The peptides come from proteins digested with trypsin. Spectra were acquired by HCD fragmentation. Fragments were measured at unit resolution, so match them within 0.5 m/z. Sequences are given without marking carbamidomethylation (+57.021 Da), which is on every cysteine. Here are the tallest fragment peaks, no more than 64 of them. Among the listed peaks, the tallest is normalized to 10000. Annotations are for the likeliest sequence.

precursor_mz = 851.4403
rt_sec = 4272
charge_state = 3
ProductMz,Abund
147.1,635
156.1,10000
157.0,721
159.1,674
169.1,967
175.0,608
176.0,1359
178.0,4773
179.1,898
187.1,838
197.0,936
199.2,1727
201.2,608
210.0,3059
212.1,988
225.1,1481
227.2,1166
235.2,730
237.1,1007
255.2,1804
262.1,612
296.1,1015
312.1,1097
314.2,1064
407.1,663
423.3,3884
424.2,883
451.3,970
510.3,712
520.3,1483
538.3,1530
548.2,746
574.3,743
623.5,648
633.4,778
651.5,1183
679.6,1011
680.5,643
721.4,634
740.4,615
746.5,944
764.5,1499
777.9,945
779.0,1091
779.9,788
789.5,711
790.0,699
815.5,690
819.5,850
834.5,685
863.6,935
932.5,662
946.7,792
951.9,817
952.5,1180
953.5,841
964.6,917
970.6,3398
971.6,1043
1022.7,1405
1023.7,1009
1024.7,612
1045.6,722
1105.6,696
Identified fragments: y1 +H (156.1), y2 +V (255.2), y4 +PA (423.3), y9 (970.6), y17++ (951.9), b2 +LL (227.2), b3 +S (314.2), b4 +H (451.3), b5 +S (538.3), b6 +L (651.5), b7 +L (764.5), b8 +V (863.6), b9 +T (964.6), y2-H2O (237.1), y9-H2O (952.5), b3-H2O (296.1), b5-H2O (520.3), b6-H2O (633.4), b7-H2O (746.5), b9-H2O (946.7), b17-H2O++ (932.5), a2 (199.2), a5 (510.3), y4 isotope (424.2), y9-H2O isotope (953.5), y9 isotope (971.6)
Peptide matches:
  LLSHSLLVTLACHHPSDFTPAVH	very strong, 99%
Formula: C115H178N32O32S
Mass error: -0.6 ppm
Cleavages seen: 12 of 22
Cleavage: one end was not made by the enzyme
Residues whose order the peaks leave open: L10-H14, P15-T19, P20-A21